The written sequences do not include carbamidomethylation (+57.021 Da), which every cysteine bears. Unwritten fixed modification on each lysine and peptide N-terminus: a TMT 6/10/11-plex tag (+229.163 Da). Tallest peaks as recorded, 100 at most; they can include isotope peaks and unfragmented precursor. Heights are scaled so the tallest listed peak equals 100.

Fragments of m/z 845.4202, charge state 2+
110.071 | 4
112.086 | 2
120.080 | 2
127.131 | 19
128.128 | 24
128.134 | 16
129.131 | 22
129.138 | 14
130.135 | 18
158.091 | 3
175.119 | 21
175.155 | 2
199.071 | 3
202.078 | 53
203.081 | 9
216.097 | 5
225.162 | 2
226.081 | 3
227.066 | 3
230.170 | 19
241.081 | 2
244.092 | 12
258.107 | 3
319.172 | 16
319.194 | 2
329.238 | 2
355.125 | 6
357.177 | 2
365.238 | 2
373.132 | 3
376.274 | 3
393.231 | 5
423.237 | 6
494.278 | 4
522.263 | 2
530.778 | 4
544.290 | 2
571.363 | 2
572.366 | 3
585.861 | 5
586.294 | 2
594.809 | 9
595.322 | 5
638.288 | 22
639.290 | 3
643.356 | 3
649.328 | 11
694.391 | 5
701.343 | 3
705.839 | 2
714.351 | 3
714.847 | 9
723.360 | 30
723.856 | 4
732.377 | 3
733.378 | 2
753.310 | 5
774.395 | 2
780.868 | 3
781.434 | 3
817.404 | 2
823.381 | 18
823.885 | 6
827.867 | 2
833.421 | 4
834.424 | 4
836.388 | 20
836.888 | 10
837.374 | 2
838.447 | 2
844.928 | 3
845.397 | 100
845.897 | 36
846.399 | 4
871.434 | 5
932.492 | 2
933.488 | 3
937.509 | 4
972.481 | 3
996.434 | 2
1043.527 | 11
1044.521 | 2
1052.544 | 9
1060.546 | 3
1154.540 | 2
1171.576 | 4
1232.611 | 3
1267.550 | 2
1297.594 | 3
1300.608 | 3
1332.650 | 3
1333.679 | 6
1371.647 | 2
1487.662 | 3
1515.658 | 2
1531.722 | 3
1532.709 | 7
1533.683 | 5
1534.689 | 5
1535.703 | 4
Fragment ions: 175.119 -> y1 +R, 319.172 -> y3 +GS, 638.288 -> y6 +GFD, 753.310 -> y7 +D, 996.434 -> y10 +SGV, 1297.594 -> y13 +TTV, 393.231 -> b1 +Y, 494.278 -> b2 +T, 595.322 -> b3 +T, 694.391 -> b4 +V, 781.434 -> b5 +S, 838.447 -> b6 +G, 937.509 -> b7 +V, 1052.544 -> b8 +D, 1371.647 -> b11 +GFD, 158.091 -> y1-NH3, 365.238 -> a1, 112.086 -> imm R-NH3, 120.080 -> imm F, 230.170 -> intact tag, 127.131 -> reporter, 128.128 -> reporter, 128.134 -> reporter, 129.131 -> reporter, 129.138 -> reporter, 130.135 -> reporter, 639.290 -> y6 M+1
Proposed sequence: YTTVSGVDGFDGSR, probability 0.99
Modified residues: only the fixed ones
Elemental formula: C70[13C]4H113N18[15N]O26
Monoisotopic mass: 1688.8209 Da
Mass error: +2.9 ppm
Explained intensity: 32%
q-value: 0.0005
Precursor neutral mass: 1688.826 Da

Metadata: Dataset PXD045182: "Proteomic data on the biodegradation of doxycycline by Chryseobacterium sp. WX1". The analysed material came from Chryseobacterium sp. P567. Sample details: strain: WX1; material: cells; time: 24 h; medium: doxycycline degradation medium. Digestion protease: trypsin. How were the spectra acquired? On Orbitrap Exploris 480, using HCD.